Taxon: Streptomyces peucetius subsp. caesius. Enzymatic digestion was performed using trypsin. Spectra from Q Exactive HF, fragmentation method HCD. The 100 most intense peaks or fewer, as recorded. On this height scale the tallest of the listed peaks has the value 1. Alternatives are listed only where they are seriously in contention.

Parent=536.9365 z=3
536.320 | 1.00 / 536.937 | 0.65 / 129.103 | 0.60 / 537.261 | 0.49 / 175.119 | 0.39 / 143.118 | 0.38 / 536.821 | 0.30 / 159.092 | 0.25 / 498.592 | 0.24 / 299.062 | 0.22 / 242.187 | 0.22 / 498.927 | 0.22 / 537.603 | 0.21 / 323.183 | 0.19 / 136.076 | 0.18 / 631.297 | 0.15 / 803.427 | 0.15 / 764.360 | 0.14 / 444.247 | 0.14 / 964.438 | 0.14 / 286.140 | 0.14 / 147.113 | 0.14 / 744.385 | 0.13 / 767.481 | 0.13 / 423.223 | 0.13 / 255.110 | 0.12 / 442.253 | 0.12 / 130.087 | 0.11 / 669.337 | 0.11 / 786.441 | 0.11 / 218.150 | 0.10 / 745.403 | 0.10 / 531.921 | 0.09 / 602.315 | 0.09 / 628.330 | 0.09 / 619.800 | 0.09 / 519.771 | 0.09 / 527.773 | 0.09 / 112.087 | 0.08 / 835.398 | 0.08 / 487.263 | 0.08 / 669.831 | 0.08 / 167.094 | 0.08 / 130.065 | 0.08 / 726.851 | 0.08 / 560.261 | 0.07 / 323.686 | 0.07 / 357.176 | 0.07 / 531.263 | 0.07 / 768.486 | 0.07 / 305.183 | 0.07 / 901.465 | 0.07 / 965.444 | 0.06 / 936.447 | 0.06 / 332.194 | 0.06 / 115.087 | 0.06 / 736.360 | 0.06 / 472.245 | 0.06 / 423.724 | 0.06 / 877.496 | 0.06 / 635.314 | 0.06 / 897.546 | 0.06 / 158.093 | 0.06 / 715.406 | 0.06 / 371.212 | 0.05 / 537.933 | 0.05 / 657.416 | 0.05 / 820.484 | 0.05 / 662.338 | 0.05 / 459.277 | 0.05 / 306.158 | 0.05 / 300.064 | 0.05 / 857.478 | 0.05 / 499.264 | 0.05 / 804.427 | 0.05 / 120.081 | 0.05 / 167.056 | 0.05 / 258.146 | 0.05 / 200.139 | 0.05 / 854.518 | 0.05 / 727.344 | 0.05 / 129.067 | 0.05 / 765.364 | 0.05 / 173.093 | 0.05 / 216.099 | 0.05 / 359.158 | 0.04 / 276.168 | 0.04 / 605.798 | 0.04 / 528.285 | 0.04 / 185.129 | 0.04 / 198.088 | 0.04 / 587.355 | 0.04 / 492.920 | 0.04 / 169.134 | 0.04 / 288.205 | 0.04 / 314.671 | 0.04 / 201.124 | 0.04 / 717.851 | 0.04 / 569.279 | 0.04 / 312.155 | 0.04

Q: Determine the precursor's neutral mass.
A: 1607.788 Da, calculated as (m/z − 1.00728) × 3.

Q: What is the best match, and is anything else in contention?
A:
#1 DRVTYEAEWAGRR	0.99

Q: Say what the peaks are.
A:
536.937 → p^3
175.119 → y1
159.092 → imm W
498.592 → y12^3
498.927 → y12^3 M+1
323.183 → y5^2
136.076 → imm Y
764.360 → b6
964.438 → b8
423.223 → y7^2
255.110 → b2-NH3
442.253 → y4-NH3
669.337 → y11^2
628.330 → y5-NH3
619.800 → y10^2
112.087 → imm R-NH3
835.398 → b7
560.261 → y9-H2O^2
323.686 → y5^2 M+1
531.263 → p-NH3^3
965.444 → b8 M+1
936.447 → a8
736.360 → a6
472.245 → b4
423.724 → y7^2 M+1
635.314 → b5
158.093 → y1-NH3
371.212 → y3-NH3
459.277 → y4
499.264 → y12^3 M+2
765.364 → b6 M+1
314.671 → y5-NH3^2
717.851 → b12^2
569.279 → y9^2